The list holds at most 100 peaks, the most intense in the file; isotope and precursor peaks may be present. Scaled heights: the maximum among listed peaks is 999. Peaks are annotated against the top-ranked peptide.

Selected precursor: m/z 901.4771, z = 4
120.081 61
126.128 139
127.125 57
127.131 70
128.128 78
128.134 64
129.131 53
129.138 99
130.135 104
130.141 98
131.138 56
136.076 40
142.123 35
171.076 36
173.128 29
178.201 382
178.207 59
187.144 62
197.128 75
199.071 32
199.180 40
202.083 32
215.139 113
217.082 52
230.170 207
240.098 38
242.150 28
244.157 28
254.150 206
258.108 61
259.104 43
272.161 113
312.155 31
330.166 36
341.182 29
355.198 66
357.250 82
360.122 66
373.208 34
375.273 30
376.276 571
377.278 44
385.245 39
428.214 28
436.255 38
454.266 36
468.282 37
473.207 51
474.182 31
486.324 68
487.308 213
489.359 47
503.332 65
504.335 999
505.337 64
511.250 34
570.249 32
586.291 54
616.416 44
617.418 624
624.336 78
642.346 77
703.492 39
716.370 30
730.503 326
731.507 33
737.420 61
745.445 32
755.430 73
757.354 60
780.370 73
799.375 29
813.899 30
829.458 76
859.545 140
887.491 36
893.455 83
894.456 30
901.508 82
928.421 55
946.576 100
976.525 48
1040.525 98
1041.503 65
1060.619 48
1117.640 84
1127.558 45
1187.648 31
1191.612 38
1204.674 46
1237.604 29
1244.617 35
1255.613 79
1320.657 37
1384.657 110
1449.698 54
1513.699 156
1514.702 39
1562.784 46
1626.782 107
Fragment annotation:
y1 376.276
y2 504.335
y3 617.418
y4 730.503
y5 859.545
y6 946.576
y7 1060.619
y8 1117.640
y9 1204.674
b2 215.139
b3 272.161
b4 385.245
y2-H2O 486.324
y2-NH3 487.308
y2-NH3++ 244.157
y9-NH3 1187.648
b2-H2O 197.128
b3-H2O 254.150
b5-H2O 468.282
b7-H2O 642.346
b8-H2O 755.430
b25-NH3++ 1320.657
a2 187.144
a4 357.250
internal-SE-H2O 199.071
internal-NS 202.083
internal-SE 217.082
internal-QE-H2O 240.098
internal-IQ 242.150
internal-QE 258.108
internal-SGN 259.104
internal-ELS-H2O 312.155
internal-ELS 330.166
internal-PDM[+15.9949] 360.122
internal-TGLT 373.208
internal-IPDM[+15.9949] 473.207
internal-SQEE 474.182
internal-PDM[+15.9949]IL 586.291
imm(F) 120.081
tag ion 230.170
reporter 126.128
reporter 127.125
reporter 127.131
reporter 128.128
reporter 128.134
reporter 129.131
reporter 129.138
reporter 130.135
reporter 130.141
reporter 131.138
y1 isotope 377.278
y2 isotope 505.337
y4 isotope 731.507
Match: LTGLTSSIPDM[+15.9949]ILGHLFSQEELSGNSELIQK[+229.1629]
Conf.: 0.85
Runners-up: none of these (prob. 0.15)
Molecular formula: C155[13C]4H261N38[15N]O53S
Share of listed intensity explained: 68%
Bond coverage: 12 of 30
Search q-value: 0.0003
Protein match: Protein NDRG2 (Ndrg2, Q9QYG0)
Residues: 186-216
Measured neutral mass: 3601.879 Da

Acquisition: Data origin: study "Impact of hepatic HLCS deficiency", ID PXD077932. Species of origin: Mus musculus. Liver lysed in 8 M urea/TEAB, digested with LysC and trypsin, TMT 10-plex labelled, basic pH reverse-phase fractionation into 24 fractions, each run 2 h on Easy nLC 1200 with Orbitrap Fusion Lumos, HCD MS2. Conditions of this sample: run type: fraction series; material: liver; genotype: Hlcs floxed; time: 24 h fasted; tmt mix: eGFP-injected control and iCre-injected Hlcs liver knockout; fraction: 10. Enzyme: trypsin. Fragmentation by HCD; spectra measured on Orbitrap Fusion Lumos.